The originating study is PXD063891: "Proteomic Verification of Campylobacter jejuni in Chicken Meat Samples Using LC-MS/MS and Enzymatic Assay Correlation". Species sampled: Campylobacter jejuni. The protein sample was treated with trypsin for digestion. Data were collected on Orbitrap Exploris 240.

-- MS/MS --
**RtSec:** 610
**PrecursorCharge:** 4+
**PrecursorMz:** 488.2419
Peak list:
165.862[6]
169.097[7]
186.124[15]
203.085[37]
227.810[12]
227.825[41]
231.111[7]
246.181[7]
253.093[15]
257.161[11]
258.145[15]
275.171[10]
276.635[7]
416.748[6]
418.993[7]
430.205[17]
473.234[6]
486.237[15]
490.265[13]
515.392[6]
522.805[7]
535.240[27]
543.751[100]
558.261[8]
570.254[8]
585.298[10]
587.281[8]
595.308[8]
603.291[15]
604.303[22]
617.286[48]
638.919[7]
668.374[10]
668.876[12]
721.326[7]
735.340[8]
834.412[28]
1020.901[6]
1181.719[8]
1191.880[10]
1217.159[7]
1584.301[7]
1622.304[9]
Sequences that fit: {"SRGEQYLHDFINNTQK": 0.99}
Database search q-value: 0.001
Stretches of unproven order: S1-E4, N13-T14, Q15-K16
Assignments: 253.093 is int. HD | 257.161 is y2-H2O | 258.145 is y2-NH3 | 275.171 is y2 | 430.205 is b4 | 473.234 is y4-NH3 | 486.237 is b8^2 | 490.265 is y4 | 535.240 is b9-NH3^2 | 543.751 is b9^2 | 558.261 is b5 | 587.281 is y5-NH3 | 604.303 is y5 | 617.286 is b10^2 | 721.326 is b6 | 834.412 is b7